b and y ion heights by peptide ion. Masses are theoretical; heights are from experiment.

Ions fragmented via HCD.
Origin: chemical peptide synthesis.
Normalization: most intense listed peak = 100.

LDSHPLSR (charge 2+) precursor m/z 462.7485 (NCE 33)
175.119[9] "y1"
229.118[6] "b2"
236.648[1] "y4 2+"
262.151[3] "y2"
305.177[9] "y5 2+"
348.693[8] "y6 2+"
375.235[4] "y3"
406.206[9] "y7 2+"
453.209[4] "b4"
472.288[100] "y4"
550.262[2] "b5"
609.347[6] "y5"
696.379[12] "y6"
811.406[10] "y7"

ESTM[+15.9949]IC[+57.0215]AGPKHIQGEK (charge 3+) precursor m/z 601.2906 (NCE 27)
147.113[8] "y1"
217.082[6] "b2"
276.155[1] "y2"
333.177[4] "y3"
356.193[4] "y6 2+"
461.235[4] "y4"
468.767[3] "y8 2+"
497.277[13] "y9 2+"
532.796[16] "y10 2+"
612.811[100] "y11 2+"
669.353[88] "y12 2+"
711.378[10] "y6"
742.871[36] "y13 2+"
793.395[25] "y14 2+"
828.379[2] "b15 2+"
836.911[9] "y15 2+"
993.548[2] "y9"
1064.585[1] "y10"

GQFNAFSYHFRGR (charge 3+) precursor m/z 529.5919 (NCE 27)
186.087[20] "b2"
333.156[3] "b3"
418.220[2] "y6 2+"
461.736[8] "y7 2+"
518.236[9] "b5"
535.270[22] "y8 2+"
570.789[20] "y9 2+"
627.810[37] "y10 2+"
701.344[100] "y11 2+"
706.828[1] "b12 2+"

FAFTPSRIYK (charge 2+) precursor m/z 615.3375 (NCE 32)
147.113[7] "y1"
219.113[47] "b2"
310.176[5] "y2"
366.181[12] "b3"
382.227[20] "y6 2+"
432.751[9] "y7 2+"
467.229[5] "b4"
506.285[11] "y8 2+"
541.803[7] "y9 2+"
666.393[4] "y5"
763.446[100] "y6"
807.415[2] "b7"
864.494[35] "y7"
920.499[3] "b8"
1011.562[41] "y8"
1082.599[10] "y9"
1083.562[7] "b9"

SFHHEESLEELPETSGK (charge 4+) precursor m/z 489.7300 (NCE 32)
147.113[14] "y1"
204.134[11] "y2"
235.108[3] "b2"
291.166[17] "y3"
309.658[86] "y6 2+"
372.167[8] "b3"
384.159[5] "b6 2+"
392.214[39] "y4"
427.675[25] "b7 2+"
484.217[24] "b8 2+"
509.226[6] "b4"
521.257[27] "y5"
548.738[54] "b9 2+"
613.260[24] "b10 2+"
618.309[100] "y6"
638.268[9] "b5"
767.311[12] "b6"
854.343[23] "b7"
967.427[10] "b8"
1096.469[15] "b9"
1225.512[9] "b10"

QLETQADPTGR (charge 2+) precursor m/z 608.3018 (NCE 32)
175.119[4] "y1"
232.140[4] "y2"
242.150[14] "b2"
333.188[2] "y3"
371.193[7] "b3"
372.685[2] "y7 2+"
423.209[2] "y8 2+"
430.241[100] "y4"
472.240[2] "b4"
545.268[20] "y5"
616.305[35] "y6"
744.363[21] "y7"
845.411[32] "y8"
974.454[43] "y9"
1087.538[5] "y10"

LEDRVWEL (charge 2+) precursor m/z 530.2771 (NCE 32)
132.102[71] "y1"
243.134[86] "b2"
464.730[15] "b7 2+"
514.262[25] "b4"
613.330[34] "b5"
702.393[19] "y5"
799.410[100] "b6"
817.420[89] "y6"
928.452[88] "b7"
946.463[75] "y7"